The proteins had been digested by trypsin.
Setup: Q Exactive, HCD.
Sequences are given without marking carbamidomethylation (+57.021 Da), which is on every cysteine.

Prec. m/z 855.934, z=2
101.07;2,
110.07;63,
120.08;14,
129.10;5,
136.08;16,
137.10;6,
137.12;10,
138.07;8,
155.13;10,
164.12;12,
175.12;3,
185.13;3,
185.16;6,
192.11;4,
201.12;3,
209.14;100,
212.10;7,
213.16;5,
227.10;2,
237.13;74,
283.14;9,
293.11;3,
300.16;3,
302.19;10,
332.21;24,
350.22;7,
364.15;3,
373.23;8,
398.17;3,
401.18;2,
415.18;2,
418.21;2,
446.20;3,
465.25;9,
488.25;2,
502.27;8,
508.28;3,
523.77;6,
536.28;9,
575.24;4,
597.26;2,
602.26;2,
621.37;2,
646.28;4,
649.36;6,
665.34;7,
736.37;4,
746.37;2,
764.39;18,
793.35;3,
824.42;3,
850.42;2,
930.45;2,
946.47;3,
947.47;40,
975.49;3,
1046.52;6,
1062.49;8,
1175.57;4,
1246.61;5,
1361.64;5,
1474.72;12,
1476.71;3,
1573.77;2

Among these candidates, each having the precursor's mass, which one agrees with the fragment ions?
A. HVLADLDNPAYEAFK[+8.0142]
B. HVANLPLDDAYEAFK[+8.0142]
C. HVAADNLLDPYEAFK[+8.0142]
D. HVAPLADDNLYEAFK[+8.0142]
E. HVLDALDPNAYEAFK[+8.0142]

E, that is, HVLDALDPNAYEAFK[+8.0142]. Matched ions (b and y): 20 for A, 12 for B, 9 for C, 9 for D and 23 for E.

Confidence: 0.99
Fragment matches: y1 (155.13); y2 (302.19); y3 (373.23); y4 (502.27); y5 (665.34); y6 (736.37); y7 (850.42); y8 (947.47); y9 (1062.49); y10 (1175.57); y11 (1246.61); y12 (1361.64); y13 (1474.72); b2 (237.13); b3 (350.22); b4 (465.25); b5 (536.28); b6 (649.36); b7 (764.39); b9 (975.49); b9²⁺ (488.25); b10 (1046.52); b10²⁺ (523.77); y1-H2O (137.12); y8-NH3 (930.45); b3-H2O (332.21); a2 (209.14); a5 (508.28); a6 (621.37); int AL (185.13); int VL-CO (185.16); int PN (212.10); int VL (213.16); int PNA (283.14); int YE (293.11); int LDA (300.16); int AYE (364.15); int DPNA (398.17); int DALD (415.18); int PNAY (446.20); int PNAYE (575.24); int PNAYEA (646.28); imm. H (110.07); imm. F (120.08); imm. Y (136.08)